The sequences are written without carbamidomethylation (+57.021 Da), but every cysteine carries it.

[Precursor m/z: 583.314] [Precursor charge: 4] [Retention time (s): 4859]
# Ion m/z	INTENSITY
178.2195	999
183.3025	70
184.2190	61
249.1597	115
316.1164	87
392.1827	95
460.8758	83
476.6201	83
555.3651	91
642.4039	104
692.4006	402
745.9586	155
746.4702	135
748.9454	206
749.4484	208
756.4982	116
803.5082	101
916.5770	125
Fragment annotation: {"y6": 803.5082, "y7": 916.5770, "y12^2": 692.4006, "y13^2": 748.9454, "b3": 392.1827, "a2": 249.1597, "y13^2 M+1": 749.4484}
Potential peptides:
  IYDAQNELSAATHLTSK[GG]LLK, fairly confident, 85%
  anything else, doubtful, 15%
Modified residues: a diglycine remnant of ubiquitin on K17
Formula: C102H168N28O34
Matched intensity: 39%
Bond coverage: 5 of 19
Protein's organism: Homo sapiens

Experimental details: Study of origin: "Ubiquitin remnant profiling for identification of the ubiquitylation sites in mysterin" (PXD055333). The sample analysed here came from Homo sapiens. Conditions of this sample: strain: HEK293T; material: cells; genotype: mysterin RING finger and RZ finger mutant (H4014N/H4509A) overexpression; extract: K-ε-GG ubiquitin remnant peptide enrichment. Peptides were produced with trypsin as the protease. Spectra from Orbitrap Fusion Lumos, fragmentation method HCD.